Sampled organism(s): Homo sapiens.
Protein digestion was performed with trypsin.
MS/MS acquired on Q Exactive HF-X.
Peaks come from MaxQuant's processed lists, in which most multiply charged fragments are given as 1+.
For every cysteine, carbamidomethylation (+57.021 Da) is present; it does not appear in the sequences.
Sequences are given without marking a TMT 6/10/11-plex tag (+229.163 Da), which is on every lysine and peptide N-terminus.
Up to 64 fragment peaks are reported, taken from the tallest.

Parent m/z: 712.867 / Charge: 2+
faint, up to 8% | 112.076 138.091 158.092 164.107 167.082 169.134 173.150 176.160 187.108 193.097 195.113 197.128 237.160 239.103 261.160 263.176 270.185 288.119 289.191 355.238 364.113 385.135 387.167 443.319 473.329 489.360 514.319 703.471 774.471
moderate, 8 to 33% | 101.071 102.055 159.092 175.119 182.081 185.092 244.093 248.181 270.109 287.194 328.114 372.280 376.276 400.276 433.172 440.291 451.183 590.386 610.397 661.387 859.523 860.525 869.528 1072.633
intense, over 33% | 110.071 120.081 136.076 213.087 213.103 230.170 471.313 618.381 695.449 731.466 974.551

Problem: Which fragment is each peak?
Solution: b4 618.381, tag ion 230.170, b3 471.313, immonium F 120.081, b7 974.551, immonium Y 136.076, b5 731.466, y4 451.183, b2 400.276, internal PDG 270.109, a4 590.386, b1 287.194, immonium Q 101.071, b6 859.523, y4-18 433.172, y1 182.081, a2 372.280, internal DPD 328.114, a5 703.471, a3 443.319, y2 239.103, internal DPDG 385.135

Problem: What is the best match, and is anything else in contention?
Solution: GLAFIQDPDGY (almost certain)

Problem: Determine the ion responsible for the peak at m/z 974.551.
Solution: m/z: 974.551 | Ion: b7 | Description: the first 7 residues (GLAFIQD), charge 1+

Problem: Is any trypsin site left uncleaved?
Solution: None were missed.

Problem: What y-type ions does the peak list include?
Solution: y1, y2 and y4.

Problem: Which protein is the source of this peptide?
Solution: Lactoylglutathione lyase (GLO1, Q04760), residues 160 to 170.